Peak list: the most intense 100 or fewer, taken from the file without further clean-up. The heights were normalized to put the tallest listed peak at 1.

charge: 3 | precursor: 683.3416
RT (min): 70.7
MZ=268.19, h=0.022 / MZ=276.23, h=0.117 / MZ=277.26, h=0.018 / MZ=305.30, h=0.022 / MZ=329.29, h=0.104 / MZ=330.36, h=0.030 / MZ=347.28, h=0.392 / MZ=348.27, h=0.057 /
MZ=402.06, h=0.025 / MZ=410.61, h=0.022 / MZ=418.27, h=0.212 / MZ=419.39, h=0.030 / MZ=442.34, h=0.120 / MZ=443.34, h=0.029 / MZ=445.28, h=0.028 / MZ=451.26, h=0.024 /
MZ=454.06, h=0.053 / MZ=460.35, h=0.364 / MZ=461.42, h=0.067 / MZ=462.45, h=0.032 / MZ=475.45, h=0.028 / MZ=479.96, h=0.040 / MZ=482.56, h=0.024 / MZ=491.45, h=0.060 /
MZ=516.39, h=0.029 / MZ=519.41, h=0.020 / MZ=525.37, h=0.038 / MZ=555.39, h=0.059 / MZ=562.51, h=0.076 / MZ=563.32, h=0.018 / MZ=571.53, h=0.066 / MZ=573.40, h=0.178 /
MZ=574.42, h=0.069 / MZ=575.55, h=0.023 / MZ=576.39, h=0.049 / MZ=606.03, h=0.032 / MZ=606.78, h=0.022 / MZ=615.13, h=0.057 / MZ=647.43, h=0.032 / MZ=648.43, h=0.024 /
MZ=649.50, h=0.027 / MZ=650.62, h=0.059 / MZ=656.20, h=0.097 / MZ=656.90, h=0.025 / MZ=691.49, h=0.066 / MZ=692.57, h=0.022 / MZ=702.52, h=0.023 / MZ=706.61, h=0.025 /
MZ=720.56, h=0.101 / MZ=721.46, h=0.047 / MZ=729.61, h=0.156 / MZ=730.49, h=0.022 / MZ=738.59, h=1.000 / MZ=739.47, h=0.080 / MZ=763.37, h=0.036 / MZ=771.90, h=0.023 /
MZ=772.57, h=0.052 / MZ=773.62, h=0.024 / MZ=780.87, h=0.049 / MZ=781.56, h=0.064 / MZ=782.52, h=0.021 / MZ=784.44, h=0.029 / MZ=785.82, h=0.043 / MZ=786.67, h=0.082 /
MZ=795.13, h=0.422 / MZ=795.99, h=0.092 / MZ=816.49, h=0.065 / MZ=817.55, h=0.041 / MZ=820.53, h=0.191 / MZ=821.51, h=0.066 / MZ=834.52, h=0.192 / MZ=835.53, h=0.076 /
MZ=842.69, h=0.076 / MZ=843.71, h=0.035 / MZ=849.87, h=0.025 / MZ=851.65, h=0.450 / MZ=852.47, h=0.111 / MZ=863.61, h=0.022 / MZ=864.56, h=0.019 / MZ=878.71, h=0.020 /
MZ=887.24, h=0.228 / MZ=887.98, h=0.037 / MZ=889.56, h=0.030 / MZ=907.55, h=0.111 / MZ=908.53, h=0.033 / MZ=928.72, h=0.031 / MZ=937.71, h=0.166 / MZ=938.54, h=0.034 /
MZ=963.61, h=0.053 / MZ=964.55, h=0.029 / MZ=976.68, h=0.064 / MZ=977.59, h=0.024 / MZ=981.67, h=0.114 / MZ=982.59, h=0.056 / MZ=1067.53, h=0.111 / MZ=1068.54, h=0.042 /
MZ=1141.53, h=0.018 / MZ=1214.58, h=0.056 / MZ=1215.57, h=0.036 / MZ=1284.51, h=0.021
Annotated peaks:
* 276.23 = y2
* 347.28 = y3
* 460.35 = y4
* 573.40 = y5
* 720.56 = y6
* 834.52 = y7
* 981.67 = y8
* 491.45 = y8++
* 1141.53 = y9
* 475.45 = b2
* 576.39 = b3
* 691.49 = b4
* 820.53 = b5
* 907.55 = b6
* 1067.53 = b7
* 1214.58 = b8
* 738.59 = b10++
* 795.13 = b11++
* 851.65 = b12++
* 887.24 = b13++
* 937.71 = b14++
* 329.29 = y3-H2O
* 442.34 = y4-H2O
* 555.39 = y5-H2O
* 889.56 = b6-H2O
* 729.61 = b10-H2O++
* 461.42 = y4 isotope
* 574.42 = y5 isotope
* 692.57 = b4 isotope
* 721.46 = y6 isotope
* 821.51 = b5 isotope
* 835.53 = y7 isotope
* 908.53 = b6 isotope
* 982.59 = y8 isotope
* 1068.54 = b7 isotope
* 1215.57 = b8 isotope
Peptide matches:
* (+304.21)-LGTDESC(+57.02)FNM(+15.99)ILATR	high, 99%
Elemental formula: C79[13C]7H142N23[15N]O29S2 | Calculated monoisotopic mass: 2047.0021 Da | Precursor error: +0.4 ppm | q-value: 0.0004 | Measured neutral mass: 2047.003 Da

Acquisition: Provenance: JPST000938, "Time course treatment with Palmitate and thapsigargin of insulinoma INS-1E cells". Species: Rattus rattus. Sample details: material: INS-1E insulinoma cells; strain: INS-1E. Proteins were proteolysed with trypsin. Peptides were fragmented with CID and the spectra were recorded on LTQ Orbitrap Velos. Fragment tolerance: 0.5 m/z.